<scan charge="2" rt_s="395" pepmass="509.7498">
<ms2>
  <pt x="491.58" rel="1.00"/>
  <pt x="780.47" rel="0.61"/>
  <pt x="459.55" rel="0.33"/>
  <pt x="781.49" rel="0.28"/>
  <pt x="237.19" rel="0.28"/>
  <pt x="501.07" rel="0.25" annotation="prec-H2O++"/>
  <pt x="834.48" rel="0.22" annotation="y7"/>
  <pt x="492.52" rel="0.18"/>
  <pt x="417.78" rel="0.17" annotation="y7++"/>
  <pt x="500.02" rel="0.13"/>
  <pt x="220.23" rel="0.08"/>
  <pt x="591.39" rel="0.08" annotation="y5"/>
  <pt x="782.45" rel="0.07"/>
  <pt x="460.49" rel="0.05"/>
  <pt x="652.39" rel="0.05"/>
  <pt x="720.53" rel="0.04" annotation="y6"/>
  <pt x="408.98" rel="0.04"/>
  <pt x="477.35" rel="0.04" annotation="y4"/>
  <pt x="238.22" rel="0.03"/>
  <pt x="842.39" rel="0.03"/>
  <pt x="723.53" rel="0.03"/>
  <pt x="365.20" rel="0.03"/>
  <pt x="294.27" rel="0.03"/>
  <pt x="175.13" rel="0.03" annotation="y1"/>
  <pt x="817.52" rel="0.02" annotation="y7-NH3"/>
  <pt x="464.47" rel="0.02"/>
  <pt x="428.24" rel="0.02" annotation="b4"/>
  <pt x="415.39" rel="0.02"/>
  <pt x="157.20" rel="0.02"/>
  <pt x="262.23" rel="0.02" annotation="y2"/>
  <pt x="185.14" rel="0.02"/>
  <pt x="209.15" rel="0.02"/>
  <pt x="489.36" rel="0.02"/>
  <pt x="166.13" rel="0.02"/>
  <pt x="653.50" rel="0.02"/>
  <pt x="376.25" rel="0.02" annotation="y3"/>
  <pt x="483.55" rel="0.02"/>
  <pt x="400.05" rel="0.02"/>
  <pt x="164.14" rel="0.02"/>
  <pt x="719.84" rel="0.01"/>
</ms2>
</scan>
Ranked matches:
#1 AINENTNSR 99%
Precursor mass error: +1.1 ppm | Share of listed intensity explained: 21% | Bond coverage: 7 of 8 | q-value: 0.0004 | Residues whose order the peaks leave open: A1-I2

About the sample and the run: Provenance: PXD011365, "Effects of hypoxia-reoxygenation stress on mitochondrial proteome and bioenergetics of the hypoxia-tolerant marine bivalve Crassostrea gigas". Sample organism: Magallana gigas. Sample details: material: gill mitochondria. The proteins had been digested by trypsin. The peptide ions were fragmented by CID. Fragments were measured at unit resolution, so match them within 0.5 m/z.